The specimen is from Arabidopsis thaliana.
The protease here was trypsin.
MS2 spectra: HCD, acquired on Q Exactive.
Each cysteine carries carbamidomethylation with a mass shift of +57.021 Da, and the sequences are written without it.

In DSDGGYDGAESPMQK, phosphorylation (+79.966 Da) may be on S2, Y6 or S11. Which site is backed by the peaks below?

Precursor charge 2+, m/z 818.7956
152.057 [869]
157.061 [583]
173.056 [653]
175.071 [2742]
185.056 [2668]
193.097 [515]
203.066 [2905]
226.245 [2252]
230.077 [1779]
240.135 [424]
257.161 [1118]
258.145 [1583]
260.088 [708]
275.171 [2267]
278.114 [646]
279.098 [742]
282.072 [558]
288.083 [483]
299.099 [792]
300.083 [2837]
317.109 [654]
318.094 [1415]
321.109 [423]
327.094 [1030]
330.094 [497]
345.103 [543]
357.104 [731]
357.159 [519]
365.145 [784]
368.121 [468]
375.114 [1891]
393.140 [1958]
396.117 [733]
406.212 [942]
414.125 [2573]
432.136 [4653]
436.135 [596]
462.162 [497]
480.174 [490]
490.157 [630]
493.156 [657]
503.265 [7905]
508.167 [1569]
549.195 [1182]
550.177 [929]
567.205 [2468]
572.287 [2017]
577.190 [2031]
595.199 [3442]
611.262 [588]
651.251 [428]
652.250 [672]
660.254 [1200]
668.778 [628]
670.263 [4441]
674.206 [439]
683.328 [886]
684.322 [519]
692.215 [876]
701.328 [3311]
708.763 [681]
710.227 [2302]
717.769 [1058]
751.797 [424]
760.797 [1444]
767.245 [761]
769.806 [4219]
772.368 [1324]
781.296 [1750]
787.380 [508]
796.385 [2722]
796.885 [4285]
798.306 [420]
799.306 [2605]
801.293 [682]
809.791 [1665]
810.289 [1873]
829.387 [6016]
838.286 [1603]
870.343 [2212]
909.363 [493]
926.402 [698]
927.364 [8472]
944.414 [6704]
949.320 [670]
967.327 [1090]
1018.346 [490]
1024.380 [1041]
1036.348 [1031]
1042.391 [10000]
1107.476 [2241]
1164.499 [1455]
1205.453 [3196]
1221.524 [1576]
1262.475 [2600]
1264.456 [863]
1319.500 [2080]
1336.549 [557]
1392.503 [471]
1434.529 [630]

The assignment to S11 agrees with y5 at 670.263, y8 at 927.364 and y9 at 1042.391, while the assignment to Y6 does not. Checked against b5 at 432.136, y8 at 927.364 and y9 at 1042.391: S11 fits, no fit for S2. S11 bears the modification, and the peptide is DSDGGYDGAES[Phospho]PMQK.

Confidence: almost certain
Ions assigned:
  275.171 y2
  406.212 y3
  503.265 y4
  670.263 y5
  799.306 y6
  870.343 y7
  927.364 y8
  1042.391 y9
  1205.453 y10
  1262.475 y11
  1319.500 y12
  660.254 y12^2
  1434.529 y13
  717.769 y13^2
  203.066 b2
  318.094 b3
  375.114 b4
  432.136 b5
  595.199 b6
  710.227 b7
  767.245 b8
  838.286 b9
  967.327 b10
  257.161 y2-18
  258.145 y2-17
  572.287 y5-98
  652.250 y5-18
  701.328 y6-98
  781.296 y6-18
  772.368 y7-98
  829.387 y8-98
  944.414 y9-98
  1024.380 y9-18
  1107.476 y10-98
  1164.499 y11-98
  1221.524 y12-98
  611.262 y12-98^2
  651.251 y12-18^2
  1336.549 y13-98
  668.778 y13-98^2
  708.763 y13-18^2
  185.056 b2-18
  300.083 b3-18
  357.104 b4-18
  414.125 b5-18
  577.190 b6-18
  692.215 b7-18
  949.320 b10-18
  1036.348 b11-98
  1392.503 b14-98
  175.071 a2
  567.205 a6
  769.806 precursor-98^2
  809.791 precursor-18^2
  810.289 precursor-17^2
  173.056 DG internal
  230.077 DGG internal
  260.088 SDG internal
  278.114 GGY internal
  279.098 YD internal
  317.109 SDGG internal
  357.159 PMQ internal
  393.140 DGGY internal